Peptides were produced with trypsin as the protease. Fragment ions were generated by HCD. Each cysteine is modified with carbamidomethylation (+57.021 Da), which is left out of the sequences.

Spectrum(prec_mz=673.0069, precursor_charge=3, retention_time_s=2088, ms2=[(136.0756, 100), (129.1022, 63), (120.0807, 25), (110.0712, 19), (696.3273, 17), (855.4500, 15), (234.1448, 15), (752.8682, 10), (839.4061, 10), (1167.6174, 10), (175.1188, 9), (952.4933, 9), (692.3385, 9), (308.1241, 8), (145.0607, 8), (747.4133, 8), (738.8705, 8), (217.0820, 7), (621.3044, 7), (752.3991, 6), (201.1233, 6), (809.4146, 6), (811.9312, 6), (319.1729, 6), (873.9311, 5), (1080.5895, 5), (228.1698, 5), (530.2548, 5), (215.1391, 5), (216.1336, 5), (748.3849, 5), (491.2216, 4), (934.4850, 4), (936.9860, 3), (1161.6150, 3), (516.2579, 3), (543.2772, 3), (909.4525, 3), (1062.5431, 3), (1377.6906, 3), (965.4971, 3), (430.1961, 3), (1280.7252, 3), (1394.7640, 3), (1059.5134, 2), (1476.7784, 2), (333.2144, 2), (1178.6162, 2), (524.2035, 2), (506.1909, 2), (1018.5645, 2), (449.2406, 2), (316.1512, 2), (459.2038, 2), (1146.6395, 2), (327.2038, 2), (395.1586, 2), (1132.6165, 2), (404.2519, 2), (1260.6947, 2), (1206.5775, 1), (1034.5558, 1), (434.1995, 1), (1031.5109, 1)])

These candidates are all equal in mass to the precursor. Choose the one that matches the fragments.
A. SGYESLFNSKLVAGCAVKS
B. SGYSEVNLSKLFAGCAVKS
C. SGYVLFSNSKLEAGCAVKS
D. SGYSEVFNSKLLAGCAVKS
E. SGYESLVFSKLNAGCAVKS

B, namely SGYSEVNLSKLFAGCAVKS.

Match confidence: 99%
Fragment annotation:
  120.0807 Imm-F
  136.0756 Imm-Y
  145.0607 b2
  201.1233 internal LS
  216.1336 y2-H2O
  217.0820 internal SE
  228.1698 internal VK
  234.1448 y2
  308.1241 b3
  316.1512 internal SEV
  327.2038 internal VNL
  333.2144 y3
  395.1586 b4
  404.2519 y4
  430.1961 internal SEVN
  506.1909 b5-H2O
  524.2035 b5
  621.3044 y6
  692.3385 y7
  747.4133 y14²⁺
  811.9312 y15²⁺
  839.4061 y8
  855.4500 y16²⁺
  934.4850 y9-H2O
  936.9860 y17²⁺
  952.4933 y9
  965.4971 y18²⁺
  1080.5895 y10
  1167.6174 y11
  1178.6162 b11
  1280.7252 y12
  1394.7640 y13
  1476.7784 y14-NH3